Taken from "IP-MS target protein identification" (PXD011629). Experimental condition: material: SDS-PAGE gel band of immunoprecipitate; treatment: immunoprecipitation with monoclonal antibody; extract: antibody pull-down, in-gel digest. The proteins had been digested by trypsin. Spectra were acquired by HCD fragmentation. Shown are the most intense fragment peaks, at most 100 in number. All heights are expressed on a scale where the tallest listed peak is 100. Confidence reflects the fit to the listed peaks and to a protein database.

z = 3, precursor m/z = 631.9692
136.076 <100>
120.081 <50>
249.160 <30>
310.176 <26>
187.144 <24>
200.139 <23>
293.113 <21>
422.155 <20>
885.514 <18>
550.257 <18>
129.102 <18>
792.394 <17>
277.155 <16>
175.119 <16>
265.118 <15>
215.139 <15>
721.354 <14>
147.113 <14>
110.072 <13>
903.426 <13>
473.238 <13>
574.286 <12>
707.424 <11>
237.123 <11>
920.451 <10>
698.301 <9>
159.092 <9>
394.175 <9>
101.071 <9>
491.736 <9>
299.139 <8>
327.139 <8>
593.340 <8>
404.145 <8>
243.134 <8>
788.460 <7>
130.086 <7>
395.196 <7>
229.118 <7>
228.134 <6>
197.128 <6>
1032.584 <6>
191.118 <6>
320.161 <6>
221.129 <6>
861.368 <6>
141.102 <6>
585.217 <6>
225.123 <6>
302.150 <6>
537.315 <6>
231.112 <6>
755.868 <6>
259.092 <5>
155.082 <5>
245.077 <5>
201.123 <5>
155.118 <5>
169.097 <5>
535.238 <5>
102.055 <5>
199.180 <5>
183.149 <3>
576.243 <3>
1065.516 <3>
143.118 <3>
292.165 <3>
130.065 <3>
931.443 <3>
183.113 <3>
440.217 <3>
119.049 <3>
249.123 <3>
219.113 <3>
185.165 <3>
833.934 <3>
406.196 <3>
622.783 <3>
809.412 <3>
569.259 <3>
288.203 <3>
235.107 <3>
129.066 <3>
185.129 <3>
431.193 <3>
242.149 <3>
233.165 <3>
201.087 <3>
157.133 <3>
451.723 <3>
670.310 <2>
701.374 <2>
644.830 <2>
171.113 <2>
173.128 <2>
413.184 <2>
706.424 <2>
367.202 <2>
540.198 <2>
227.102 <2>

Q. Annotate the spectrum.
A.
147.113 → y1
310.176 → y2
473.238 → y3
237.123 → y3++
574.286 → y4
721.354 → y5
792.394 → y6
920.451 → y7
277.155 → b2
440.217 → b3
569.259 → b4
698.301 → b5
861.368 → b6
129.102 → y1-H2O
130.086 → y1-NH3
292.165 → y2-H2O
903.426 → y7-NH3
451.723 → y7-H2O++
249.160 → a2
670.310 → a5
191.118 → int. AF-CO
219.113 → int. AF
221.129 → int. FT-CO
231.112 → int. FT-H2O
242.149 → int. LQ
249.123 → int. FT
259.092 → int. EE
265.118 → int. TY
293.113 → int. YE
302.150 → int. AFT-H2O
320.161 → int. AFT
404.145 → int. YEE-H2O
406.196 → int. LYE
422.155 → int. YEE
535.238 → int. LYEE
585.217 → int. YEEY
101.071 → immonium Q
102.055 → immonium E
120.081 → immonium F
136.076 → immonium Y

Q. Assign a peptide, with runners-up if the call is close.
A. YLYEEYLQAFTYYK, 0.99

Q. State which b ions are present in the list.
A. b2, b3, b4, b5 and b6.

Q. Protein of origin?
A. ATP-binding cassette sub-family D member 3 (ABCD3, P28288, Homo sapiens), residues 161 to 174.

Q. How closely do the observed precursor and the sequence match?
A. Theoretical m/z = 631.9697, thus error = -0.8 ppm.

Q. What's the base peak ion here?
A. The peak at m/z 136.076 is immonium Y: the immonium ion of tyrosine.